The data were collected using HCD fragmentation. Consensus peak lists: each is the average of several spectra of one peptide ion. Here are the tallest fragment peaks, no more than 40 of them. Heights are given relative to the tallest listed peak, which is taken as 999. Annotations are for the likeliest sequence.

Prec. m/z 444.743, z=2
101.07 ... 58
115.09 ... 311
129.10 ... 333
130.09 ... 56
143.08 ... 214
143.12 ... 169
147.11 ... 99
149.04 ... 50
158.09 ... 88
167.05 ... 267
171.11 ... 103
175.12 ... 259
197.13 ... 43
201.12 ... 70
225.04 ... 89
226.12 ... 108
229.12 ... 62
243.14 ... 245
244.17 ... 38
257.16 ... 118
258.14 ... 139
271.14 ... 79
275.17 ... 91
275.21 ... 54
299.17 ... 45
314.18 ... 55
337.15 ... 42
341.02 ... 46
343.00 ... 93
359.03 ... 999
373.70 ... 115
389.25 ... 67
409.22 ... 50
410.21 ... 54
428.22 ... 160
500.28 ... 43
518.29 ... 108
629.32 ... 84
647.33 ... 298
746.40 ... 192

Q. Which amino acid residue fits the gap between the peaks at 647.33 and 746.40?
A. Observed difference: 99.07. Matching residue: valine (V). Residue mass: 99.07.

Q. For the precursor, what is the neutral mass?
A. (m/z − 1.00728) × 2 = 887.471 Da.

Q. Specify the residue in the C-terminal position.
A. K, that is, lysine.

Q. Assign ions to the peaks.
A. {"147.11": "y1+", "275.21": "y2+", "389.25": "y3+", "518.29": "y4+", "647.33": "y5+", "746.40": "y6+", "373.70": "y6++", "409.22": "y7++", "143.08": "b2+", "129.10": "y1-H2O+", "130.09": "y1-NH3+", "500.28": "y4-H2O+", "629.32": "y5-H2O+", "115.09": "a2+"}

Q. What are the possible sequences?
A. AAVEENKK [secure, 99%]

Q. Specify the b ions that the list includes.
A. b2.

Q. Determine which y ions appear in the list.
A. y1, y2, y3, y4, y5, y6 and y7.